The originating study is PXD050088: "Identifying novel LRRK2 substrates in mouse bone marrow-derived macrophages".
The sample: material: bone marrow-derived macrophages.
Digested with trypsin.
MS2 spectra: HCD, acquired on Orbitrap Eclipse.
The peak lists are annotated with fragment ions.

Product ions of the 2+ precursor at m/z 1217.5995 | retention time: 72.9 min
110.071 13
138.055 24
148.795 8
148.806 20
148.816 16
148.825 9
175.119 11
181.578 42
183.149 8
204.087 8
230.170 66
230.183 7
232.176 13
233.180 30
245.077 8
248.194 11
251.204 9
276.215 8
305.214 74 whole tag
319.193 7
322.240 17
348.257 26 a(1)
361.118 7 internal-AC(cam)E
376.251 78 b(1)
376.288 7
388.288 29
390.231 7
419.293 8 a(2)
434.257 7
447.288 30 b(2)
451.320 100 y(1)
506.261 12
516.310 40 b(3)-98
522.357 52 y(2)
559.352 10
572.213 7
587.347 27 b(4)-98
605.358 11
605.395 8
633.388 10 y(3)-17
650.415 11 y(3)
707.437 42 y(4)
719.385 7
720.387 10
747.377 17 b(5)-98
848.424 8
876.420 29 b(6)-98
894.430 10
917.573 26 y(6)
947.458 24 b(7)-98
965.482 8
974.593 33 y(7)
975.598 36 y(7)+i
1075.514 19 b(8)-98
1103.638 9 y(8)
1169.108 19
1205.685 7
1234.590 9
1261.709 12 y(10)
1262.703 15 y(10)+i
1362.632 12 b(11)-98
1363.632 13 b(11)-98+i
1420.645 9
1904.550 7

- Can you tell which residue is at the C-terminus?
  The residue is lysine (K).

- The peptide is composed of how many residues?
  Number of residues: 18.

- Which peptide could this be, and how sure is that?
  (tmtpro)-AAS(ph)AC(cam)EAQGTEGPLGQAK(tmtpro)
Match confidence: near certain

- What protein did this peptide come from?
  Unconventional myosin-IXa (Myo9a, Q8C170), residues 2456 to 2473.

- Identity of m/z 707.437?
  The identity of the m/z 707.437 peak is y(4): the last 4 residues (GQAK), charge 1+.

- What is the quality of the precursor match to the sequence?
  The theoretical m/z is 1217.6001, which gives an error of -0.5 ppm.

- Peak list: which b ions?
  b1 and b2.